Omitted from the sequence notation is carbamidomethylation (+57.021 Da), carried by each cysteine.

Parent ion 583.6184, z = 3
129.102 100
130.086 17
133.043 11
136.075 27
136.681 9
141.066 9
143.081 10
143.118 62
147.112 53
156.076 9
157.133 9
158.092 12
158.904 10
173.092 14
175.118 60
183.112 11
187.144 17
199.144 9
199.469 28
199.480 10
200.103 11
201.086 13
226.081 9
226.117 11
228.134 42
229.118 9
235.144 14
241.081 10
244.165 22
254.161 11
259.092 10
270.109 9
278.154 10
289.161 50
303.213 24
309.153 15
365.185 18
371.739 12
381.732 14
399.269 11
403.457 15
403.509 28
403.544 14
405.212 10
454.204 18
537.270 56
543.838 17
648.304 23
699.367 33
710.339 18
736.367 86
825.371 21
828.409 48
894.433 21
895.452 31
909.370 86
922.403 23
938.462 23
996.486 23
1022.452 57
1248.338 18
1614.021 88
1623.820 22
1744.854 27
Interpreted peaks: 147.112 = y1; 278.154 = y2; 365.185 = y3; 537.270 = y5; 736.367 = y7; 699.367 = b6; 828.409 = b7; 129.102 = y1-H2O; 130.086 = y1-NH3; 648.304 = y6-NH3
Candidate: KQLEEAENAAQTASMK
ID confidence: 0.90
Modifications: none
Elemental formula: C71H121N21O28S
Calculated mass: 1747.8411 Da
Intensity explained: 27%
Bond coverage: 7 of 15
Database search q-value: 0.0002
Protein: Paramyosin (A0A3Q0KEE5)
Residues: 803-818

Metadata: Sample species: Schistosoma mansoni. Peptides were produced with trypsin as the protease. The mass spectrometer was Q Exactive HF.